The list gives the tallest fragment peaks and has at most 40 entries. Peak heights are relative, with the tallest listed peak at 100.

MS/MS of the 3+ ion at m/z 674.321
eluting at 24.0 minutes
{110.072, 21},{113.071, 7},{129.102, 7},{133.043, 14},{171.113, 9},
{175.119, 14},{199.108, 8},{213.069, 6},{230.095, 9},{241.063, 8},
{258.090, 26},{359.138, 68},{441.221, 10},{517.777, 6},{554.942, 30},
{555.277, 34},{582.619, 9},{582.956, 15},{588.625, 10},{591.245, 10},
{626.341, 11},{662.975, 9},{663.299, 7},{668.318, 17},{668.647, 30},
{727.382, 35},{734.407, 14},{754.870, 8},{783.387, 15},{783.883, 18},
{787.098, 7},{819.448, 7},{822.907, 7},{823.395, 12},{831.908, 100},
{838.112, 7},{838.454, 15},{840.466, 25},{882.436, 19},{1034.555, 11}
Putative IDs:
- C[+57.0215]PTPGC[+57.0215]NSLGHLTGKHER	99%
Chemical formula: C82H133N29O27S2
Monoisotopic mass: 2019.9367 Da
Bond coverage: 10 of 17
Protein's organism: Homo sapiens
Measured neutral mass: 2019.941 Da
Peak annotations: immonium H = 110.072; a1 = 133.043; internal LG = 171.113; y1 = 175.119; internal PT = 199.108; a2 = 230.095; b2 = 258.090; b3 = 359.138; y3 = 441.221; y9(2+) = 517.777; y15(3+) = 554.942; y15(3+)+i = 555.277; y16(3+) = 588.625; b11(2+) = 591.245; y5 = 626.341; p-H2O(3+) = 668.318; p-NH3(3+) = 668.647; y6 = 727.382; y13(2+) = 754.870; y14(2+) = 783.387; y14(2+)+i = 783.883; y15-H2O(2+) = 822.907; y15-NH3(2+) = 823.395; y15(2+) = 831.908; y7 = 840.466; y16(2+) = 882.436; y9 = 1034.555

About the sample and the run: The sample was sourced from Homo sapiens. Enzymatic digestion was performed using trypsin. The spectra were recorded with HCD fragmentation.